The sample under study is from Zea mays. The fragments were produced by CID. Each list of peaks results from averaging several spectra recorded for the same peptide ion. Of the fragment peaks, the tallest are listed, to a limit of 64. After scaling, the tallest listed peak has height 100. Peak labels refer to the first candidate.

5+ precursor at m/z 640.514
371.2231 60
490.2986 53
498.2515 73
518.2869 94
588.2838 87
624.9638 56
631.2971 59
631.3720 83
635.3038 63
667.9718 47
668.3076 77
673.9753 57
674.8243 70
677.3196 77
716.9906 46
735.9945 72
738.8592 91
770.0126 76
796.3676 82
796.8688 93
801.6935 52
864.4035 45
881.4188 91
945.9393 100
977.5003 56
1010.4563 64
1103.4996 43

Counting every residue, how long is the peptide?
Residues: 28.

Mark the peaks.
498.25 y3
635.30 y4
864.40 y6
977.50 y7
674.82 y10²⁺
738.86 y12²⁺
796.37 y13²⁺
881.42 y15²⁺
945.94 y16²⁺
1010.46 y17²⁺
673.98 y17³⁺
716.99 y18³⁺
1103.50 y19²⁺
735.99 y19³⁺
371.22 b4
518.29 b5
631.37 b6
490.30 a5
796.87 y13²⁺ isotope

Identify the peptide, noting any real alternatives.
{"SGILFLFNTGEEEGLDGAHSFITQHHWR": "99%"}

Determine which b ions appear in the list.
b4, b5 and b6.

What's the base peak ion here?
Assignment for m/z 945.9393: y16²⁺, i.e. the last 16 residues (EGLDGAHSFITQHHWR), charge 2+.